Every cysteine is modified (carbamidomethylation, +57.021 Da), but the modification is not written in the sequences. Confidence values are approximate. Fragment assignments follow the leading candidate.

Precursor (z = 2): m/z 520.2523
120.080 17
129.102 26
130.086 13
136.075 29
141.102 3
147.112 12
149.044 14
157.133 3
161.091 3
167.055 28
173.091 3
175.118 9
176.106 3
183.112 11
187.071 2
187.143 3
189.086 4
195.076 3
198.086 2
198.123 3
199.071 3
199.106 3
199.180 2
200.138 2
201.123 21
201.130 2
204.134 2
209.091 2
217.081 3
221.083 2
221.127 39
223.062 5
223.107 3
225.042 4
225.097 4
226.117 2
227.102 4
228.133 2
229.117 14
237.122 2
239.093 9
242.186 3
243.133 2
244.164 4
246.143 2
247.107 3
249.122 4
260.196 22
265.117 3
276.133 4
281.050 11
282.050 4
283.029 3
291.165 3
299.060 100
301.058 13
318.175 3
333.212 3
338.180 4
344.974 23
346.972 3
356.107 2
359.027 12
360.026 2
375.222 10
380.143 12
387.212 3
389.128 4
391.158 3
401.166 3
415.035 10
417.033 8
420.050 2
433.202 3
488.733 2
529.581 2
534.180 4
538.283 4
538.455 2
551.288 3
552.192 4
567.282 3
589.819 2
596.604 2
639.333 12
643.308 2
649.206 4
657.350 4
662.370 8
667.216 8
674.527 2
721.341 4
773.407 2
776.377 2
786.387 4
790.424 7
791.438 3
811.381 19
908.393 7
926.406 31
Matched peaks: y1 +K (147.112); y2 +L (260.196); y3 +D (375.222); y4 +Y (538.283); y5 +T (639.333); y7 +GD (811.381); y8 +D (926.406); b2 +ID (229.117); b4 +GD (401.166); y1-H2O (129.102); y1-NH3 (130.086); y2-H2O (242.186); y8-H2O (908.393); a2 (201.123); internal-DTY (380.143); internal-DGDT (389.128); immonium Y (136.075)
Candidates, best first:
1. IDGDTYDLK - 99%
Monoisotopic mass: 1038.4870 Da; Error: +3.0 ppm; Matched intensity: 32%; Protein: Pheromone-processing carboxypeptidase KEX1 (KEX1, P09620); Residues: 220-228; Protein's organism: Saccharomyces cerevisiae; Precursor neutral mass: 1038.490 Da

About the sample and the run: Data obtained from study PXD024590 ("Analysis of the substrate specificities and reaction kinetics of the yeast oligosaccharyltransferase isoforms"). Source species: Saccharomyces cerevisiae. The protease here was trypsin. MS instrument: Q Exactive | fragmentation: HCD.